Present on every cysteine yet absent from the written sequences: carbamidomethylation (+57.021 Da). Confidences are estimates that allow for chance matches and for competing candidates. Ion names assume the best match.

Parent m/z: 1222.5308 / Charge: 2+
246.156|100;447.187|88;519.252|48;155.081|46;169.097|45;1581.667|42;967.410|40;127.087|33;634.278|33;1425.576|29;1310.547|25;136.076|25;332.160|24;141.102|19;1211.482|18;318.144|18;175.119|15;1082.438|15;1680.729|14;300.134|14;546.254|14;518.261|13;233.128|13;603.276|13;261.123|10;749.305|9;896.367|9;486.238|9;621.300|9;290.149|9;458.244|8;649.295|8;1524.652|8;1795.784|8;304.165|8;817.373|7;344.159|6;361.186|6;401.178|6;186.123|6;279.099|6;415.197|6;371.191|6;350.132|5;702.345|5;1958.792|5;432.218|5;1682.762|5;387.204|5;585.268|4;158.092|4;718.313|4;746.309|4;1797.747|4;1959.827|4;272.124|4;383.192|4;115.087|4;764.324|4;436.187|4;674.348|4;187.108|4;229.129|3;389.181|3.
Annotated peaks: 175.119 y1 +R, 246.156 y2 +A, 361.186 y3 +D, 432.218 y4 +A, 519.252 y5 +S, 634.278 y6 +D, 749.305 y7 +D, 896.367 y8 +F, 967.410 y9 +A, 1082.438 y10 +D, 1211.482 y11 +E, 1310.547 y12 +V, 1425.576 y13 +D, 1524.652 y14 +V, 1581.667 y15 +G, 1680.729 y16 +V, 155.081 b2 +GP, 318.144 b3 +Y, 415.197 b4 +P, 486.238 b5 +A, 649.295 b6 +Y, 764.324 b7 +D, 158.092 y1-NH3, 229.129 y2-NH3, 344.159 y3-NH3, 300.134 b3-H2O, 746.309 b7-H2O, 127.087 a2, 290.149 a3, 387.204 a4, 621.300 a6, 141.102 int(PA-CO), 169.097 int(PA), 233.128 int(PY-CO), 261.123 int(PY), 272.124 int(DVG), 279.099 int(YD), 332.160 int(YPA), 350.132 int(AYD), 371.191 int(DVGV), 447.187 int(PAYD), 546.254 int(PAYDV), 603.276 int(PAYDVG), 136.076 imm Y
Ranking:
* GPYPAYDVGVDVEDAFDDSADAR - 99%
Chemical formula: C106H150N26O41
Mass error: +0.8 ppm
Intensity explained: 89%
Protein's organism: Phaeodactylum tricornutum
Observed mass: 2443.047 Da
Residues whose order the peaks leave open: G1-P2

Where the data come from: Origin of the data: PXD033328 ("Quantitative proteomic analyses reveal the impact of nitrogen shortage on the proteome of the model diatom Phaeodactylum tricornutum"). Species of origin: Phaeodactylum tricornutum. Digestion enzyme: trypsin. Setup: Q Exactive HF, HCD.